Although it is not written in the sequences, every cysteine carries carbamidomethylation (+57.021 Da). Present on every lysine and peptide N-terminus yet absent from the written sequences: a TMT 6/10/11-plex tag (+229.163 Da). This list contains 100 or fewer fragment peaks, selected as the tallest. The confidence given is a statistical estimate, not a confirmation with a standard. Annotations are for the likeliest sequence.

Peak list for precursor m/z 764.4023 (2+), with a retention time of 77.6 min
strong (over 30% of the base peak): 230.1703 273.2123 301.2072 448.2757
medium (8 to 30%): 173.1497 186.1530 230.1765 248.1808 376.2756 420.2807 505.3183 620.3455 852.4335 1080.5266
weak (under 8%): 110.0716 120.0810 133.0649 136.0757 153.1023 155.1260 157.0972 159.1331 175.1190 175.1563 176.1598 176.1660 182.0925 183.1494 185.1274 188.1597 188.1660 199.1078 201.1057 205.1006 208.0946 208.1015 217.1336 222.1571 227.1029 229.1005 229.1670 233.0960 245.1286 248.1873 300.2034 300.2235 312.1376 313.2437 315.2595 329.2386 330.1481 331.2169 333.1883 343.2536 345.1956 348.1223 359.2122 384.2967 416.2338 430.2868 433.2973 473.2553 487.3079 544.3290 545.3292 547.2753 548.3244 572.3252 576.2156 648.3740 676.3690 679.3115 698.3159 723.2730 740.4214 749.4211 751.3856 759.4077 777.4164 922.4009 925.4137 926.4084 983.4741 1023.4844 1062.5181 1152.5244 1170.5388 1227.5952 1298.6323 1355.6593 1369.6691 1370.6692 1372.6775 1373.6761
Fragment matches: 376.28 (y1 +K), 505.32 (y2 +E), 620.35 (y3 +D), 751.39 (y4 +M), 852.43 (y5 +T), 983.47 (y6 +M), 1080.53 (y7 +P), 1227.60 (y8 +F), 301.21 (b1 +A), 448.28 (b2 +F), 545.33 (b3 +P), 676.37 (b4 +M), 777.42 (b5 +T), 1023.48 (b7 +MD), 1152.52 (b8 +E), 487.31 (y2-H2O), 1062.52 (y7-H2O), 759.41 (b5-H2O), 273.21 (a1), 420.28 (a2), 648.37 (a4), 749.42 (a5), 201.11 (PM-CO internal), 205.10 (MT-CO internal), 217.13 (FP-CO internal), 229.10 (PM internal), 233.10 (MT internal), 245.13 (FP internal), 312.14 (PMT-H2O internal), 330.15 (PMT internal), 348.12 (TMD internal), 576.22 (PMTMD internal), 120.08 (immonium F), 230.17 (tag ion)
Ranking: {"AFPMTMDEK": "high, 99%"}
Chemical formula: C62[13C]8H112N12[15N]2O19S2; Calculated monoisotopic mass: 1526.7879 Da; Error: +1.4 ppm; Bond coverage: 8 of 8; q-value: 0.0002; Protein's organism: Homo sapiens; Observed mass: 1526.790 Da; Order not fixed by the main ion series: none

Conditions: Organism(s): Homo sapiens. Sample details: run type: fraction series; material: cells; fraction: 5. Digestion protease: trypsin. How were the spectra acquired? On Q Exactive HF, using HCD.